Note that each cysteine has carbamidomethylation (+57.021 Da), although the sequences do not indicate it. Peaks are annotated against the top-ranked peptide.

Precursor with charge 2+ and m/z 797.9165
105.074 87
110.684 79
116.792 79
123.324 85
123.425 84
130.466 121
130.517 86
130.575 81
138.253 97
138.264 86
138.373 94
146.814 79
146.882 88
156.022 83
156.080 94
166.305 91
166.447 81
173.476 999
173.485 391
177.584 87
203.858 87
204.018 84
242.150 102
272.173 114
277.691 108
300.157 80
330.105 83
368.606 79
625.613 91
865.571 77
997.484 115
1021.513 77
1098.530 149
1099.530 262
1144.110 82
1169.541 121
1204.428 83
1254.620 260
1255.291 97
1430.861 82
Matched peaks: y(9) at 997.484, y(10) +T at 1098.530, y(12) +GV at 1254.620, b(3) +AGL at 242.150
Assignment: AGLVGVTGYTGMELAR (prob. 0.90)
Modifications: none | Source protein: N-acetyl-gamma-glutamyl-phosphate reductase (argC, Q72ES7) | Protein's organism: Nitratidesulfovibrio vulgaris | Residues the ladder does not order: A1-L3, G5-V6, G8-R16

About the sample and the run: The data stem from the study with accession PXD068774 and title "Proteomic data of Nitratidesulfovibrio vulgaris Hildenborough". This sample is of Nitratidesulfovibrio vulgaris str. Hildenborough origin. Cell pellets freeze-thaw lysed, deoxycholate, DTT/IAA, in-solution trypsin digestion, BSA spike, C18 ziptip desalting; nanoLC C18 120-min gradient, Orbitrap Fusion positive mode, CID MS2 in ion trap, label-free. Recorded for this sample: strain: Hildenborough DSM 644; material: whole cell pellet; treatment: no sulfamethoxazole; dose: 0 µM; medium: hydrogen, acetate, sulfate; time: day 31, late stationary phase; extract: tryptic digest of crude extract. The protease here was trypsin. The fragmentation method was HCD, and the measurements were made on Orbitrap Fusion.